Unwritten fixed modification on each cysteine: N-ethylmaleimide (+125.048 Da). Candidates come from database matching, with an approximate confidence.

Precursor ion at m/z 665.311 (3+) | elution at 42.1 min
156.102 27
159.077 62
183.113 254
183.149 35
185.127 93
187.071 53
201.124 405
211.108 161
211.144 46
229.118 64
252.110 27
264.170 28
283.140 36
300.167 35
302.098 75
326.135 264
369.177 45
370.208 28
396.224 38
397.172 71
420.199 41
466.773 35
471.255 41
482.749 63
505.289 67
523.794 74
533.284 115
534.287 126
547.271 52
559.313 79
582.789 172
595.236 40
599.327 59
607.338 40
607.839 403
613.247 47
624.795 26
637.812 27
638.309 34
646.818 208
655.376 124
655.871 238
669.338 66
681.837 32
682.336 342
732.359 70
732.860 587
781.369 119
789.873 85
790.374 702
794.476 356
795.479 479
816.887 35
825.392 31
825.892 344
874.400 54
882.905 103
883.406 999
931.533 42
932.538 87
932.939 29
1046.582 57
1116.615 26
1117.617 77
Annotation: {"185.127": "y1 +R[+10.0083]", "669.338": "y5", "482.749": "y7²⁺ +R[+10.0083]E", "547.271": "y8²⁺ +E", "582.789": "y9²⁺ +A", "646.818": "y10²⁺ +Q", "682.336": "y11²⁺ +A", "732.860": "y12²⁺ +T", "790.374": "y13²⁺ +D", "825.892": "y14²⁺ +A", "883.406": "y15²⁺ +D", "932.939": "y16²⁺ +V", "229.118": "b2 +EV", "637.812": "y10-H2O²⁺", "638.309": "y10-NH3²⁺", "816.887": "y14-H2O²⁺", "874.400": "y15-H2O²⁺", "211.108": "b2-H2O", "326.135": "b3-H2O", "397.172": "b4-H2O", "613.247": "b6-H2O", "201.124": "a2", "159.077": "internal DA-CO", "187.071": "internal DA", "302.098": "internal DAD"}
Proposed sequence: EVDADTAQAER[+10.0083]EPQQMR[+10.0083] - 99%
Modified residues: a heavy SILAC label on R11 and a heavy SILAC label on R17
Intensity explained: 58%
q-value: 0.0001
Observed mass: 1992.911 Da
Stretches of unproven order: R11-E12, P13-M16

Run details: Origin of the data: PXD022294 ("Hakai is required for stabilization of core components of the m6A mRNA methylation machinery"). The sample material stems from Drosophila melanogaster. Conditions of this sample: strain: S2R+; material: cells; silac mix: Hakai knockdown (heavy) vs lacZ control knockdown (light), forward. Protein digestion was performed with trypsin. Tandem mass spectra were obtained on Q Exactive Plus by means of HCD fragmentation.